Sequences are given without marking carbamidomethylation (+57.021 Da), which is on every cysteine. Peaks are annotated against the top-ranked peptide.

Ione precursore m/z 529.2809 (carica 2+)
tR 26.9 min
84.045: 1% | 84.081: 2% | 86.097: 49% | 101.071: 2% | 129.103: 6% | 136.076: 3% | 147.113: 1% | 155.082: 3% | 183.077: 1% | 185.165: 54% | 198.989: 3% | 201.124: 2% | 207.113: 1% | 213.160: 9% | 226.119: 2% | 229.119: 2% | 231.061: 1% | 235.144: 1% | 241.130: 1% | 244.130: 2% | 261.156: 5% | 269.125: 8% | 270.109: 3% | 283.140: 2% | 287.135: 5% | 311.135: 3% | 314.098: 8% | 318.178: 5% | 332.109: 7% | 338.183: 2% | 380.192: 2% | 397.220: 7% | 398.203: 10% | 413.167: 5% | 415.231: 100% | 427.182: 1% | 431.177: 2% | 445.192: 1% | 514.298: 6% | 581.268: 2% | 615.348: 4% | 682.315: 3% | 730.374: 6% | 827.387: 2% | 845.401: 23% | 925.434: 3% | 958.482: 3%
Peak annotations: 147.113 y1 +K; 261.156 y2 +N; 318.178 y3 +G; 415.231 y4 +P; 514.298 y5 +V; 615.348 y6 +T; 730.374 y7 +D; 845.401 y8 +D; 958.482 y9 +I; 213.160 b2 +VI; 129.103 y1-H2O; 244.130 y2-NH3; 397.220 y4-H2O; 398.203 y4-NH3; 827.387 y8-H2O; 185.165 a2; 155.082 int(PG); 201.124 int(TV); 229.119 int(ID); 231.061 int(DD); 269.125 int(PGN); 314.098 int(DDT-H2O); 332.109 int(DDT); 431.177 int(DDTV); 445.192 int(IDDT); 84.081 imm K-NH3; 86.097 imm L/I
Best hit: VIDDTVPGNK [99%]
Mods: none
Chemical formula: C45H76N12O17
Error: +2.0 ppm
Intensity explained: 88%
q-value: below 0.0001
Protein match: Lipoprotein (TPHV1_20209, A0A0B7GVU3)
Measured neutral mass: 1056.547 Da
Order not fixed by the main ion series: none

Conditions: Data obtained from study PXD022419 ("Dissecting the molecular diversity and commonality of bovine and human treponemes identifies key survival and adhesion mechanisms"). Conditions of this sample: organism: Treponema phagedenis; material: cell pellet. Proteolysis was carried out with trypsin. Acquisition was done on Q Exactive.